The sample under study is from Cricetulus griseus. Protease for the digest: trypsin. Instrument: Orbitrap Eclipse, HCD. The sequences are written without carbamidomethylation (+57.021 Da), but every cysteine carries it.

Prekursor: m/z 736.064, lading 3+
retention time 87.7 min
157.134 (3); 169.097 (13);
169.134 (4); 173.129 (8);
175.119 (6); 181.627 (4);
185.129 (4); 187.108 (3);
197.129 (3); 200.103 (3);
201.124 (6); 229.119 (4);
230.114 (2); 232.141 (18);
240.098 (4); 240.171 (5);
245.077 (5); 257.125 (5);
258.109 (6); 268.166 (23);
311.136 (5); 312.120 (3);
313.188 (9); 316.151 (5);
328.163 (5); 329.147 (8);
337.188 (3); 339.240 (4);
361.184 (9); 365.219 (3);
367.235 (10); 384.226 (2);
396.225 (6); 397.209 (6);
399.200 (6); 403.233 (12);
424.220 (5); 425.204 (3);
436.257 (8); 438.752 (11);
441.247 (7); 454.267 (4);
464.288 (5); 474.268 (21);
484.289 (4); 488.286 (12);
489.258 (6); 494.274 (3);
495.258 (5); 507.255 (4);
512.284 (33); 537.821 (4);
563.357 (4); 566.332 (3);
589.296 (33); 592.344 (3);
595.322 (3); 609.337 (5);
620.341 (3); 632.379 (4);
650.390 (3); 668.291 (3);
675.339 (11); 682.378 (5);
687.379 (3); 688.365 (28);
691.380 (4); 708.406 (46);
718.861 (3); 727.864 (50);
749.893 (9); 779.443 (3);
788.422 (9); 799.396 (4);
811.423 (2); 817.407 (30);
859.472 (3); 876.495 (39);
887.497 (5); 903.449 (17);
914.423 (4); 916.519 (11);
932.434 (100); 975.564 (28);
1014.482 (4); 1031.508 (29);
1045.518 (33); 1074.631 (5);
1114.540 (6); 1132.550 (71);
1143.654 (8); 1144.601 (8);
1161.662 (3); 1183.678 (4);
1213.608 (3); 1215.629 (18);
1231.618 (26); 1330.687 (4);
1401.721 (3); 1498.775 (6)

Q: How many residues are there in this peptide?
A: 21 residues in total.

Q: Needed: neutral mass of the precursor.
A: First m/z − 1.00728, then × 3: 2205.170 Da.

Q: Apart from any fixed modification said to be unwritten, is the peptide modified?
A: No modification to report.

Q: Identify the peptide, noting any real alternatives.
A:
#1 LAQQAPVPAVVSIDEVDLEGR [99%]

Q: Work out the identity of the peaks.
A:
* 175.119 = y1 +R
* 232.141 = y2 +G
* 361.184 = y3 +E
* 474.268 = y4 +L
* 589.296 = y5 +D
* 688.365 = y6 +V
* 817.407 = y7 +E
* 932.434 = y8 +D
* 1045.518 = y9 +I
* 1132.550 = y10 +S
* 1231.618 = y11 +V
* 1330.687 = y12 +V
* 1401.721 = y13 +A
* 1498.775 = y14 +P
* 749.893 = y14^2
* 185.129 = b2 +LA
* 313.188 = b3 +Q
* 441.247 = b4 +Q
* 512.284 = b5 +A
* 609.337 = b6 +P
* 708.406 = b7 +V
* 876.495 = b9 +PA
* 975.564 = b10 +V
* 1074.631 = b11 +V
* 1161.662 = b12 +S
* 799.396 = y7-18
* 914.423 = y8-18
* 1114.540 = y10-18
* 1213.608 = y11-18
* 424.220 = b4-17
* 494.274 = b5-18
* 495.258 = b5-17
* 691.380 = b7-17
* 859.472 = b9-17
* 1143.654 = b12-18
* 157.134 = a2
* 484.289 = a5
* 169.097 = internal AP
* 169.134 = internal PV-28
* 173.129 = internal SI-28
* 187.108 = internal VS
* 197.129 = internal PV
* 200.103 = internal AQ
* 201.124 = internal SI
* 229.119 = internal ID
* 245.077 = internal DE
* 257.125 = internal QQ
* 268.166 = internal APV
* 316.151 = internal SID
* 328.163 = internal AQQ
* 365.219 = internal APVP
* 367.235 = internal VPAV
* 396.225 = internal QAPV
* 399.200 = internal AQQA
* 454.267 = internal PAVVS
* 464.288 = internal PVPAV
* 563.357 = internal PVPAVV

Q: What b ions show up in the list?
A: b2, b3, b4, b5, b6, b7, b9, b10, b11 and b12.

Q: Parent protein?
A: Lamin-B2 (Lmnb2, A0A9J7G319), residues 498 to 518 (other genes whose proteins hold it: 3).

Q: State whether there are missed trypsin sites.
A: None.